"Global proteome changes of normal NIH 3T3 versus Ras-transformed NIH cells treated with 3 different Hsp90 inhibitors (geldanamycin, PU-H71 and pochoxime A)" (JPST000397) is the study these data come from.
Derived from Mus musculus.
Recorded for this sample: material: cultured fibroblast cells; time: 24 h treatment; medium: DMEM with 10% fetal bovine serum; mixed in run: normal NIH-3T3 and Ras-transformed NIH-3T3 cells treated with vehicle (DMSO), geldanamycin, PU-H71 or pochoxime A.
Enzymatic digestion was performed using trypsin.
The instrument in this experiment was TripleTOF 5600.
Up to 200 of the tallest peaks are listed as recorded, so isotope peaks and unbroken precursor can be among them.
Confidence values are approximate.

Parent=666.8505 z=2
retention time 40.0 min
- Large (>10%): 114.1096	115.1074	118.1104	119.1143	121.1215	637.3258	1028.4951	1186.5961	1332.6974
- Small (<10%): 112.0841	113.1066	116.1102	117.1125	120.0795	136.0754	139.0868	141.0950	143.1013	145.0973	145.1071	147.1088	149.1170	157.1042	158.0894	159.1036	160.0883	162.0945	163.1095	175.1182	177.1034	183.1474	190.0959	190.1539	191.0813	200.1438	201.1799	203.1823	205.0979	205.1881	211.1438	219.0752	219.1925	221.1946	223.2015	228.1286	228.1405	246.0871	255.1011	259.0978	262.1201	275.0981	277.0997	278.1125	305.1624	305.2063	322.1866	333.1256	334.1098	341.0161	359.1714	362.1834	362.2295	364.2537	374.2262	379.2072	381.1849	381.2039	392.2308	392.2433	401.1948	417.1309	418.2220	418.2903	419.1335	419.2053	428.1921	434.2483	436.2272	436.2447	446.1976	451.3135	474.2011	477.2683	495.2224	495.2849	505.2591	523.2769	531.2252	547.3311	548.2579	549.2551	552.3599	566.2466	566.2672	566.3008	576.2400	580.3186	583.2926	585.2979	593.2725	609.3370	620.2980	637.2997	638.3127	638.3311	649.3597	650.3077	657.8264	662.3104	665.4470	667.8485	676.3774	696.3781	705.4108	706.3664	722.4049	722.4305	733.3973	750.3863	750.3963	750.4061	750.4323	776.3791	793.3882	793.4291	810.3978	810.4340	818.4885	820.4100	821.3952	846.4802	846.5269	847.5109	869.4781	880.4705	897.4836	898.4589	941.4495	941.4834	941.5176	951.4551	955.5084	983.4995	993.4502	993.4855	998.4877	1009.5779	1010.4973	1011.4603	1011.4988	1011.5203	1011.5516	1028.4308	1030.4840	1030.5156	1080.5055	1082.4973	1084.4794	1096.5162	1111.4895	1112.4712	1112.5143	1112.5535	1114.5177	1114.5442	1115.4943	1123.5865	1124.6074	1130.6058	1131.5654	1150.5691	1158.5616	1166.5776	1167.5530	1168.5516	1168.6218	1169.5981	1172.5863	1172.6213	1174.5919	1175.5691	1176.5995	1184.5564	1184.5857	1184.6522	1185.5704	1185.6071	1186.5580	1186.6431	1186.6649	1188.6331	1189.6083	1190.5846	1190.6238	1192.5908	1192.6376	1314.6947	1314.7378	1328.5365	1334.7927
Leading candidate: (itraq8)-SMNIFGGFR (prob. 99%)
Mods: an iTRAQ 8-plex tag on the N-terminus
Precursor error: -7.4 ppm
Bond coverage: 8 of 8
From protein: Mitochondrial adenyl nucleotide antiporter SLC25A24 (Slc25a24, Q8BMD8)
Annotation: 113.11 reporter, 114.11 reporter, 115.11 reporter, 116.11 reporter, 117.11 reporter, 118.11 reporter, 119.11 reporter, 121.12 reporter, 158.09 y(1)-NH3, 175.12 y(1), 305.16 y(2)-NH3, 322.19 y(2), 362.18 y(3)-NH3, 364.25 a(1), 379.21 y(3), 392.24 b(1), 419.21 y(4)-NH3, 436.23 y(4), 495.28 a(2), 523.28 b(2), 566.27 y(5)-NH3, 583.29 y(5), 609.34 a(3), 620.30 b(3)-NH3, 637.33 b(3), 638.33 b(3) isotope, 696.38 y(6), 750.41 b(4), 793.39 y(7)-NH3, 810.43 y(7), 869.48 a(5), 897.48 b(5), 941.45 y(8), 1011.52 b(7), 1332.70 precursor